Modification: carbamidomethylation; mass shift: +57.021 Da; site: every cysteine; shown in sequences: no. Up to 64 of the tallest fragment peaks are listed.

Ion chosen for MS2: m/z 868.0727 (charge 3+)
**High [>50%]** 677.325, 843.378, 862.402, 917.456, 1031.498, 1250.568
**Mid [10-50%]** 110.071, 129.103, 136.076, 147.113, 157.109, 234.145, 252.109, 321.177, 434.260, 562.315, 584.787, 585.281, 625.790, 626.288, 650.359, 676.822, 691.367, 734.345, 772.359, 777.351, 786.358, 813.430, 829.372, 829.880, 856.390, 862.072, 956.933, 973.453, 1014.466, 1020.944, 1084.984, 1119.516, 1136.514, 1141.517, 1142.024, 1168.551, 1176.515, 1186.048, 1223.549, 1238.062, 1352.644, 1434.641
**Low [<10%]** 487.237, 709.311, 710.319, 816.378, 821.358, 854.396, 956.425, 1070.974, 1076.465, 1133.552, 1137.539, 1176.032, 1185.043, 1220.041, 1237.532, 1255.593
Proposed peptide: RPPGLEYCYNPSHNPEEQLSSK (confidence 0.99)
Mods: only the fixed ones | Molecular formula: C112H168N32O38S | Theoretical neutral mass: 2601.1918 Da | Matched intensity: 86% | Source protein: Fibroblast growth factor receptor 1 (Fgfr1, P16092) | Residues: 577-598 | Precursor neutral mass: 2601.196 Da
Peak assignments: 147.11 y1; 234.15 y2; 321.18 y3; 434.26 y4; 562.32 y5; 691.37 y6; 917.46 y8; 1031.50 y9; 1168.55 y10; 584.79 y10²⁺; 1255.59 y11; 1352.64 y12; 676.82 y12²⁺; 1223.55 y21²⁺; 650.36 b6; 813.43 b7; 973.45 b8; 487.24 b8²⁺; 1136.51 b9; 1250.57 b10; 625.79 b10²⁺; 1434.64 b12; 786.36 b13²⁺; 843.38 b14²⁺; 956.43 b16²⁺; 1020.94 b17²⁺; 1084.98 b18²⁺; 1141.52 b19²⁺; 1185.04 b20²⁺; 129.10 y1-H2O; 1014.47 y9-NH3; 709.31 b12-NH3²⁺; 777.35 b13-H2O²⁺; 1076.47 b18-NH3²⁺; 1176.03 b20-H2O²⁺; 1176.52 b20-NH3²⁺; 1220.04 b21-NH3²⁺; 862.07 prec-H2O³⁺; 862.40 prec-NH3³⁺; 252.11 int HN; 110.07 imm H; 136.08 imm Y; 626.29 b10²⁺ iso1; 677.33 y12²⁺ iso1; 956.93 b16²⁺ iso1; 1142.02 b19²⁺ iso1

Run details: Sample: Mus musculus. Recorded for this sample: material: primary myoblasts; genotype: floxed control (Tnf flox); time: 2 days differentiation; extract: cytoplasmic protein fraction. Digest: trypsin. Acquired on Orbitrap Exploris 480 with HCD.